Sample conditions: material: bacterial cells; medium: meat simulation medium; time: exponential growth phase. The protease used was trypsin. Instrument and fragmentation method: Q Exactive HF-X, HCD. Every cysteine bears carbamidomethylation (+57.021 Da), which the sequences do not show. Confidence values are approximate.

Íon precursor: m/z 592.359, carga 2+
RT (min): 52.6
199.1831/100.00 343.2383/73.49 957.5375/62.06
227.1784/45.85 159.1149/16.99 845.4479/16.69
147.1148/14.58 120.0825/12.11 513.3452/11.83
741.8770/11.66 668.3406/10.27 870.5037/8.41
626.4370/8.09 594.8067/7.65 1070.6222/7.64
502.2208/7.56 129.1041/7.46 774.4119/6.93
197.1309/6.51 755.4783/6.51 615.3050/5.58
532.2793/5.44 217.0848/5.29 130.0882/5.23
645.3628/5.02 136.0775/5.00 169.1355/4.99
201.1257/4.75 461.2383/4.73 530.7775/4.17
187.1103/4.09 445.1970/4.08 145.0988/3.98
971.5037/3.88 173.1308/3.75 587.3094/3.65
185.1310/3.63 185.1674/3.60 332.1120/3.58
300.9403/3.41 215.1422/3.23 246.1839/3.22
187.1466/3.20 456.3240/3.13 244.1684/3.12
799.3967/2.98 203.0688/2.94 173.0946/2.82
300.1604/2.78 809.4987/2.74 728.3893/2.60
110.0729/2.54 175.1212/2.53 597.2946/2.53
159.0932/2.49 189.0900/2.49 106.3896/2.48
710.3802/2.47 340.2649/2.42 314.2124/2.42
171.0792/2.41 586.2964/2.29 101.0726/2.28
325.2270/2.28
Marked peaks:
  129.10 y(1)-H2O
  130.09 y(1)-NH3
  147.11 y(1)
  169.14 int PV-CO
  173.13 int LS-CO
  197.13 int PV
  199.18 a(2)
  201.13 int LS
  203.07 int SD
  227.18 b(2)
  246.18 y(2)
  300.16 int ELG
  314.21 b(3)
  325.23 y(3)-H2O
  332.11 int SDE
  343.24 y(3)
  445.20 int LSDE
  456.32 y(4)
  513.35 y(5)
  626.44 y(6)
  710.38 b(7)-H2O
  728.39 b(7)
  755.48 y(7)
  870.50 y(8)
  957.54 y(9)
  1070.62 y(10)
Proposed sequence: LLSDELGIPVK (99%)
Mods: none
Chemical formula: C54H94N12O17
Matched intensity: 67%
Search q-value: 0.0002
Neutral mass: 1182.703 Da
Stretches of unproven order: none
Likely also present: ILIAEIAGAGEK, 2+, precursor 592.86. Ions: b(3) 340.26, y(5) 461.24, y(6) 532.28, y(7) 645.36, y(8) 774.41, y(9) 845.45